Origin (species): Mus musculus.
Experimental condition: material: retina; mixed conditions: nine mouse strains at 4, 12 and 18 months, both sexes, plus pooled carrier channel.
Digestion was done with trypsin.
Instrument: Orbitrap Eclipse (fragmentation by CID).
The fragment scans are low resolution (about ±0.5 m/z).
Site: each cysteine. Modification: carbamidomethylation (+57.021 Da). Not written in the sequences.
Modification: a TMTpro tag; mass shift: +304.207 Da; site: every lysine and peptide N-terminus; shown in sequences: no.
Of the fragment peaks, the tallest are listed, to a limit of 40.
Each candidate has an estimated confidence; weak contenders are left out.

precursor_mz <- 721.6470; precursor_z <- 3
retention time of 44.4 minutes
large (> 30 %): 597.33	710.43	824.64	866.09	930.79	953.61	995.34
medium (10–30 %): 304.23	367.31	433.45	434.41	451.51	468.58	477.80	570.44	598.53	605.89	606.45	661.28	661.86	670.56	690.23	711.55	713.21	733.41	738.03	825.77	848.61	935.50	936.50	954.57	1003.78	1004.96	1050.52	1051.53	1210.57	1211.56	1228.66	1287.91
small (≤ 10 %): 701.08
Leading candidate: EYINECDSDYHEER
Probability: 0.99
Elemental formula: C84[13C]7H132N22[15N]2O35S | Matched intensity: 71% | Cleavages seen: 12 of 13 | From protein: Ubiquitin carboxyl-terminal hydrolase 9X (Usp9x, P70398) | Location: 859-872 | Species: Mus musculus | Residues whose order the peaks leave open: E1-Y2
Labelled peaks: 304.23 = y(2); 367.31 = y(5)++; 433.45 = y(3); 468.58 = y(7)++; 570.44 = y(4); 597.33 = b(2); 605.89 = y(9)++ or b(7)-H2O++; 670.56 = y(10)++; 710.43 = b(3); 711.55 = b(3) 13C; 733.41 = y(5); 824.64 = b(4); 825.77 = b(4) 13C; 848.61 = y(6); 930.79 = b(12)++; 935.50 = y(7); 936.50 = y(7) 13C; 953.61 = b(5); 954.57 = b(5) 13C; 995.34 = b(13)++; 1050.52 = y(8); 1051.53 = y(8) 13C; 1210.57 = y(9); 1228.66 = b(7)